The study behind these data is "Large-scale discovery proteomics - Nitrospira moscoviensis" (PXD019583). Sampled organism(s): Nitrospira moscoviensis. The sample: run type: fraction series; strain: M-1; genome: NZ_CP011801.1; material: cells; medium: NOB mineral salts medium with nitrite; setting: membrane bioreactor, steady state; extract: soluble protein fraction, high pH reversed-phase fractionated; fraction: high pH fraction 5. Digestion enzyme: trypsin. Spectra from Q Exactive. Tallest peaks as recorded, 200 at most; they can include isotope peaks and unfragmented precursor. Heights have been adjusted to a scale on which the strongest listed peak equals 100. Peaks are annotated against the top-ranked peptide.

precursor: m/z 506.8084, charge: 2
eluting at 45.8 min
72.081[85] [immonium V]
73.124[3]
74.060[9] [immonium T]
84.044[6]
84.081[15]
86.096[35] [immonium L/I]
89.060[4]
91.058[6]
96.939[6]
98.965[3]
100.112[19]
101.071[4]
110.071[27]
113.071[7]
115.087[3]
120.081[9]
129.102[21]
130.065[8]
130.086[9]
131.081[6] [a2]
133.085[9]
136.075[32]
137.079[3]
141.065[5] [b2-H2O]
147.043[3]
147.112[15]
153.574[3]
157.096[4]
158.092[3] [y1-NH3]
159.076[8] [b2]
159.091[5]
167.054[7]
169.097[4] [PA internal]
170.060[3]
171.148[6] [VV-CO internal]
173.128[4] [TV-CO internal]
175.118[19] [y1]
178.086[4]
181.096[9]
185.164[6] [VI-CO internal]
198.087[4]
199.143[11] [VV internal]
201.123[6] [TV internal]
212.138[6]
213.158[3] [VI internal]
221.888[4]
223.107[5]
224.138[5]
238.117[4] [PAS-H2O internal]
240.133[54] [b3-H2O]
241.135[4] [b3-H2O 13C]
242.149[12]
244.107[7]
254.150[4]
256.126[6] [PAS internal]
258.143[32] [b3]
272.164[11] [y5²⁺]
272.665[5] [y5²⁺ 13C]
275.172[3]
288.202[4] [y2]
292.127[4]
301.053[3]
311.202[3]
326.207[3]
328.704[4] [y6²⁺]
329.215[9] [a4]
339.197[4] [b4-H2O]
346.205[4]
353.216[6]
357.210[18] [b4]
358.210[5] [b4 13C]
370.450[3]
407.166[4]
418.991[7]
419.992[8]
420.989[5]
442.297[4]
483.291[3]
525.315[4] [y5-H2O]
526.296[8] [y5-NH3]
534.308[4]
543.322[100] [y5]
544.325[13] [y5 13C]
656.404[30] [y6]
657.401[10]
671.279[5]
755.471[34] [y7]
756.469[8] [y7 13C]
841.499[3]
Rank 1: GTVVIPASLR
Probability: 0.99
Calculated mass: 1011.6077 Da; Error: -5.4 ppm; Intensity explained: 60%; Bond coverage: 6 of 9; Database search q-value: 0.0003; Protein: SpoVT-AbrB domain-containing protein (NITMOv2_3142, A0A0K2GF10); Protein's organism: Nitrospira moscoviensis; Residues the ladder does not order: G1-T2, P6-S8